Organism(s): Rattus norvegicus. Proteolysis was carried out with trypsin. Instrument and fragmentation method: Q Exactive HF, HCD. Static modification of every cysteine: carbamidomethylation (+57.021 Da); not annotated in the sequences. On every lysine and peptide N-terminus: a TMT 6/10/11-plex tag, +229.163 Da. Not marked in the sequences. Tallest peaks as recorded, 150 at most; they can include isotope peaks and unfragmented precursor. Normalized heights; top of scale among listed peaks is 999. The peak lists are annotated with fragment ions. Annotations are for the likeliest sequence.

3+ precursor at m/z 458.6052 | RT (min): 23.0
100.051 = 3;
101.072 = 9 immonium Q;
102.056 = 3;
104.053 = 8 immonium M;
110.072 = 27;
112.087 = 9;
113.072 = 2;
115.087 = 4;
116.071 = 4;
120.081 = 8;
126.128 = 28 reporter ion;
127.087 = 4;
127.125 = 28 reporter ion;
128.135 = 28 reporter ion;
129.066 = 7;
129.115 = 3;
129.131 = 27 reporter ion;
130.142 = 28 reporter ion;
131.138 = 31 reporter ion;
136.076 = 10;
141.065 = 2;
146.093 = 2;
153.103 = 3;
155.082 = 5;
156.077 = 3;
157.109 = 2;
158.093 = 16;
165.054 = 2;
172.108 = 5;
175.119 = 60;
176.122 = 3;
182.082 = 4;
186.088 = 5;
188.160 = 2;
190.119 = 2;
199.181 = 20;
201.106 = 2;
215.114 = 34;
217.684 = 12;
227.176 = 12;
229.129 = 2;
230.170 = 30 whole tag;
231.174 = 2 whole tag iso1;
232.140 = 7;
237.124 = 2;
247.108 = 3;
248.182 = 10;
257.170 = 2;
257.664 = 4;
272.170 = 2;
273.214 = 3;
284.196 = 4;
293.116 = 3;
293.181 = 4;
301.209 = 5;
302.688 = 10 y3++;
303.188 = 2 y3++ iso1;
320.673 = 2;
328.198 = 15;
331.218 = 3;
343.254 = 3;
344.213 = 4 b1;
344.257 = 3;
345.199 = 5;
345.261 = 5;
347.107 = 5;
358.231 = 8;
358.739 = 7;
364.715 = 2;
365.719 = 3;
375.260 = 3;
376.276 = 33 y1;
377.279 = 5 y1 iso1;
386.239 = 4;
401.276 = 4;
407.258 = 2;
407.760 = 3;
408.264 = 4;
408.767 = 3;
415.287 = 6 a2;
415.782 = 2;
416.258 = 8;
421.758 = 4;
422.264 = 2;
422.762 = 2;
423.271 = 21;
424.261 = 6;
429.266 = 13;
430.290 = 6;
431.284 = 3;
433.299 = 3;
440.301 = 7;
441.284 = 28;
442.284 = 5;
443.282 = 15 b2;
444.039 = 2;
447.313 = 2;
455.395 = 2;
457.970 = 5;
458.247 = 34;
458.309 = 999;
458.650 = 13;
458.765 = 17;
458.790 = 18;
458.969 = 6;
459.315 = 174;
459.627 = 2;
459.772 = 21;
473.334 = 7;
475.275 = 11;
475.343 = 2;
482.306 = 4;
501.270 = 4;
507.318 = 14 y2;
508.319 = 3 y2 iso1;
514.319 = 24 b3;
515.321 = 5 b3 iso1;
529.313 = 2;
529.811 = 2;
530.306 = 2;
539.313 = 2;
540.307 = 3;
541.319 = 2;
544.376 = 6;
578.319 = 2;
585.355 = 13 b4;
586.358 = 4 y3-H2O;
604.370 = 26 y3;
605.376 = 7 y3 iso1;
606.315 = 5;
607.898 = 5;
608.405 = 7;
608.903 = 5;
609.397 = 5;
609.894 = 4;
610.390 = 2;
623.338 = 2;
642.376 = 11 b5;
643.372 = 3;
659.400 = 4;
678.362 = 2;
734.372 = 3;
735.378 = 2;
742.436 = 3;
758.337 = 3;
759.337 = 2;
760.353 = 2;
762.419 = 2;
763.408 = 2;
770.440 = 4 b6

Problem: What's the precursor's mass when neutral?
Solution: It is 1372.794 Da, since (m/z − 1.00728) × 3 gives that value.

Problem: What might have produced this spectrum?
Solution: NVAAGQPMK (prob. 99%)

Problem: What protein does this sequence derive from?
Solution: Ribosome quality control complex subunit NEMF (Nemf, A0A8I6A9M7), residues 852 to 860 (shared; other genes: 2).

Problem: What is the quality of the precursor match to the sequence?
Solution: Computed m/z 458.6040, giving +2.6 ppm error.

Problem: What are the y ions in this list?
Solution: y1, y2 and y3.

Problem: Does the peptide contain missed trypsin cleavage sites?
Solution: The peptide contains none.